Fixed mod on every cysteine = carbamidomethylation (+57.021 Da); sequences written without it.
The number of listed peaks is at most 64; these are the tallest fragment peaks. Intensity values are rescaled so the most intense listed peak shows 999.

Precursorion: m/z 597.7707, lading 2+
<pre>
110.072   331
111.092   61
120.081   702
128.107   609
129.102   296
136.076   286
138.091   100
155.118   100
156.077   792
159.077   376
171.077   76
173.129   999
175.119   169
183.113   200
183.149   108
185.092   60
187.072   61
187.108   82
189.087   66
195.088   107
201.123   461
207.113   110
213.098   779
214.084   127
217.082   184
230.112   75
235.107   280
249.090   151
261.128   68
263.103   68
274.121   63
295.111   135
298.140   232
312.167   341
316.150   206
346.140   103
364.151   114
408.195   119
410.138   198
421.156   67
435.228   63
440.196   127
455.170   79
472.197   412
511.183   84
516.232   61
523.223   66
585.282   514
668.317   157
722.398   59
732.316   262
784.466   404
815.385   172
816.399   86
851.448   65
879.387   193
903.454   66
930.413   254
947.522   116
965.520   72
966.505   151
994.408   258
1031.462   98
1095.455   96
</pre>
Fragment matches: 110.072 is immonium H; 120.081 is immonium F; 156.077 is y(1)+; 173.129 is a(2)+; 183.113 is b(2)-H2O+; 189.087 is int(TD-CO); 195.088 is y(2)-H2O+; 201.123 is b(2)+; 213.098 is y(2)+; 217.082 is int(TD); 235.107 is int(DF-CO); 261.128 is int(M(ox)L); 263.103 is int(DF); 274.121 is int(LC); 295.111 is int(FM(ox)); 298.140 is b(3)-H2O+; 312.167 is y(3)+; 316.150 is b(3)+; 346.140 is int(TDF-H2O); 364.151 is int(TDF); 408.195 is y(7)-CH4SO++; 410.138 is int(DFM(ox)); 421.156 is int(M(ox)LC); 440.196 is y(7)++; 472.197 is y(4)+; 511.183 is int(TDFM(ox)); 523.223 is int(DFM(ox)L); 585.282 is y(5)+; 668.317 is y(6)-CH4SO+; 732.316 is y(6)+; 815.385 is y(7)-CH4SO+; 879.387 is y(7)+; 930.413 is y(8)-CH4SO+; 994.408 is y(8)+; 1031.462 is y(9)-CH4SO+; 1095.455 is y(9)+
Likeliest peptide: VTDFM(ox)LCVGH
Est. probability: 0.99
Could also be: none found
Monoisotopic mass: 1193.5209 Da | Precursor error: +5.0 ppm | Matched intensity: 70% | From protein: Kallikrein-1 (KLK1, P06870) | Protein positions: 193-202 | Organism: Homo sapiens | Observed mass: 1193.527 Da | Order not shown by the fragments: none

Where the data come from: Sample from Homo sapiens. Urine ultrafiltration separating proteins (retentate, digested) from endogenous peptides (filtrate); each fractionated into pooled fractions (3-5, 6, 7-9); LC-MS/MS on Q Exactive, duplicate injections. Experimental condition: material: urine; clinical group: healthy; extract: protein fraction (ultrafiltration retentate, digested); fraction: fraction 3-5; method: LC-MS/MS, Q Exactive. Ions fragmented via HCD.